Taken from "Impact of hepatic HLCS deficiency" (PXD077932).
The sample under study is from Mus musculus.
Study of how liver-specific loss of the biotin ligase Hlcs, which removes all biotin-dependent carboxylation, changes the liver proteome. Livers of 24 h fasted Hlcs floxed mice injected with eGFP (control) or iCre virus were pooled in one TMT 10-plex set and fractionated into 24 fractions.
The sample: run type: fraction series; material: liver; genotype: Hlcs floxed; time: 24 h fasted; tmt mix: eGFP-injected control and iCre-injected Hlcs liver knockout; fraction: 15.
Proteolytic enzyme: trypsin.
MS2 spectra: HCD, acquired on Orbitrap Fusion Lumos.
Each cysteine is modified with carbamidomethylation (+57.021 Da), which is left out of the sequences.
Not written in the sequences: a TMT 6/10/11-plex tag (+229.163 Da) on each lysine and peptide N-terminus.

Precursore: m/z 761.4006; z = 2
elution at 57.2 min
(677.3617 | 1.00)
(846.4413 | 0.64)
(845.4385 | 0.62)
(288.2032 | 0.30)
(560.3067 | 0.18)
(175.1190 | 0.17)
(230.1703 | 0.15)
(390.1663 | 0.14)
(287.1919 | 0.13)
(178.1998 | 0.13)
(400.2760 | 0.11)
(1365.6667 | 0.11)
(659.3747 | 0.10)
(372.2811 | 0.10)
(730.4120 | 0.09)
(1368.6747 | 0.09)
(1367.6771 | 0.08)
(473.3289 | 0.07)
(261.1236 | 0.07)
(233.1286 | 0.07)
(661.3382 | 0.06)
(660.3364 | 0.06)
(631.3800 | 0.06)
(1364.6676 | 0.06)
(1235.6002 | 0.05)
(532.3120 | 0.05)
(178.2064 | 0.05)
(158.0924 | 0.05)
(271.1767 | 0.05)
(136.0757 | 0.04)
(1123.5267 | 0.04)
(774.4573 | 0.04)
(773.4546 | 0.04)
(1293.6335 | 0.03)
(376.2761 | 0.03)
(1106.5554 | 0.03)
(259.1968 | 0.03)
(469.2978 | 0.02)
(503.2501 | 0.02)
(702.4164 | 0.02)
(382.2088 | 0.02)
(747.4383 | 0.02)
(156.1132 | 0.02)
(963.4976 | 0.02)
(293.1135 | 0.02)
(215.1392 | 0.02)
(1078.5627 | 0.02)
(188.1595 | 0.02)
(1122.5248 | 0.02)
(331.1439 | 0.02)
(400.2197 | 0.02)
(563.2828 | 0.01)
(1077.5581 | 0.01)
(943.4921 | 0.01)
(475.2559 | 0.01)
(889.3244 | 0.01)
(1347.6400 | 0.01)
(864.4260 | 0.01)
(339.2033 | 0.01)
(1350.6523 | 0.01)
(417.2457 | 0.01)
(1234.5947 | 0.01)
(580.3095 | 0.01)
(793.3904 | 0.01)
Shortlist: {"GICVADPYEIR": "firm"}
Monoisotopic mass: 1520.7860 Da
Taxon: Mus musculus
Measured neutral mass: 1520.787 Da
Residues the ladder does not order: none
Fragment annotation: immonium Y at 136.0757; y1-NH3 at 158.0924; y1 at 175.1190; tag ion at 230.1703; int PY-CO at 233.1286; a1 at 259.1968; int PY at 261.1236; y2-NH3 at 271.1767; b1 at 287.1919; y2 at 288.2032; int YE at 293.1135; int CVA at 331.1439; a2 at 372.2811; int PYE at 390.1663; y3-NH3 at 400.2197; b2 at 400.2760; y3 at 417.2457; int PYEI at 503.2501; a3 at 532.3120; b3 at 560.3067; y4-NH3 at 563.2828; y4 at 580.3095; a4 at 631.3800; b4 at 659.3747; y5-NH3 at 660.3364; y5 at 677.3617; a5 at 702.4164; b5 at 730.4120; b6 at 845.4385; b6 isotope at 846.4413; y9 at 1122.5248; b9 at 1234.5947; y10 at 1235.6002